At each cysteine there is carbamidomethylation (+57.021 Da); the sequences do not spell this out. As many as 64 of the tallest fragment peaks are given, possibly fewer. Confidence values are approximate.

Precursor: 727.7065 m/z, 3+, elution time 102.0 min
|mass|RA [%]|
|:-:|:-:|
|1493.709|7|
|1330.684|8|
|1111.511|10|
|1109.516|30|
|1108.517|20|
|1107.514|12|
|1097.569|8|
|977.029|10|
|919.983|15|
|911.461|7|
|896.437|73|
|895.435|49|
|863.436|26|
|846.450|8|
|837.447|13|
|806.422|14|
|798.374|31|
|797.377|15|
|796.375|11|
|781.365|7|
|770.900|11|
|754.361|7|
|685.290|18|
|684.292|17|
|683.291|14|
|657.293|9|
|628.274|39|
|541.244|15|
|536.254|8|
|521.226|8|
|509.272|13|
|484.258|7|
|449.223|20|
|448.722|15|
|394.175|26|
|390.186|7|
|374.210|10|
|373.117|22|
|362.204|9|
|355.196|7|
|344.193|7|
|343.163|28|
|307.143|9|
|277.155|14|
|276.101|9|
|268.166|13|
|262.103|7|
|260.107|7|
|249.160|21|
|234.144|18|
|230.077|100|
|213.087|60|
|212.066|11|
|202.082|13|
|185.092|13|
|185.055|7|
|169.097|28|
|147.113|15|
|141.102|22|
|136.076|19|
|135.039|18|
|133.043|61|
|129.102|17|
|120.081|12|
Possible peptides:
* DNLLNAWRTPYGASIFQSK, secure
Mods: none | Molecular formula: C99H149N27O29 | Calculated monoisotopic mass: 2180.1015 Da | Precursor error: -1.7 ppm | Intensity explained: 31% | Bond coverage: 12 of 18 | Observed mass: 2180.098 Da
Peaks accounted for: 120.081 [F immonium]; 129.102 [y1-H2O]; 136.076 [Y immonium]; 147.113 [y1]; 202.082 [a2]; 212.066 [b2-H2O]; 230.077 [b2]; 234.144 [y2]; 343.163 [b3]; 344.193 [y3-H2O]; 355.196 [y6²⁺]; 362.204 [y3]; 509.272 [y4]; 770.900 [y13²⁺]; 806.422 [y14²⁺]; 837.447 [y8]; 863.436 [y15²⁺]; 911.461 [y16-NH3²⁺]; 919.983 [y16²⁺]; 1097.569 [y10]

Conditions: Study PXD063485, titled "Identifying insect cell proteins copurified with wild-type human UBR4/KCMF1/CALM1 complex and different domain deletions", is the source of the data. The sample is from Trichoplusia ni. Experimental condition: strain: High Five cells; material: purified recombinant human UBR4/KCMF1/CALM1 complex with copurified insect proteins; extract: HisTrap affinity and size-exclusion purification. The digestion used trypsin. Instrument used: Orbitrap Exploris 480. Fragmentation used: HCD.